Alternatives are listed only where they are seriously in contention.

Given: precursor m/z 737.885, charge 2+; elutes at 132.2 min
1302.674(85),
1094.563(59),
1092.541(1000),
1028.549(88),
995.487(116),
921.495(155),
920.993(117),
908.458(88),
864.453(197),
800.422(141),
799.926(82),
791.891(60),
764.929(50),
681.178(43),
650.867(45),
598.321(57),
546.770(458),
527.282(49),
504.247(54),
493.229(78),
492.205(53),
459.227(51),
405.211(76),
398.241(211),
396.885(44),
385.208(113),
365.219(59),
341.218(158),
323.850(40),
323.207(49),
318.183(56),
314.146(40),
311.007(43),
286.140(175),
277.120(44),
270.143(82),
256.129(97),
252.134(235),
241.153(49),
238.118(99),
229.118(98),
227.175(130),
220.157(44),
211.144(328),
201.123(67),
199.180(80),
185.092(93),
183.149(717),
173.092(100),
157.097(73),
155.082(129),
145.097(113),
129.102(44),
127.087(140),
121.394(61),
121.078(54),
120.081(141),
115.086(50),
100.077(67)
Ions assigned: 120.081 = F immonium; 129.102 = y1-H2O; 145.097 = a2; 155.082 = b2-H2O; 157.097 = internal PS-CO; 173.092 = b2; 183.149 = internal PL-CO; 185.092 = internal PS; 211.144 = internal PL; 252.134 = b3-H2O; 270.143 = b3; 323.207 = y3-H2O; 341.218 = y3; 365.219 = b4-H2O; 398.241 = y4; 527.282 = y5; 546.770 = y10 2+; 598.321 = y6; 908.458 = y8; 995.487 = y9; 1092.541 = y10; 1302.674 = y12
Proposed peptide: ATPLPSFYAEGPPK (prob. 99%)
Modified residues: none
Elemental formula: C70H103N15O20
Cleavages seen: 9 of 13
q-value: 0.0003
Taxon: Physcomitrium patens
Residues the ladder does not order: A1-T2, F7-Y8, P12-K14

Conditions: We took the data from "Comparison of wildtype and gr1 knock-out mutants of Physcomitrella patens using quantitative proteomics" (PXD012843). In terms of species, the sample is from Physcomitrium patens. Sample details: material: protonema; treatment: high light; time: 1 h; mixed genotypes: wild type background (plastid roGFP2 sensor line) and gr1 knockout. Protease used: trypsin. Tandem mass spectra were obtained on Q Exactive by means of HCD fragmentation.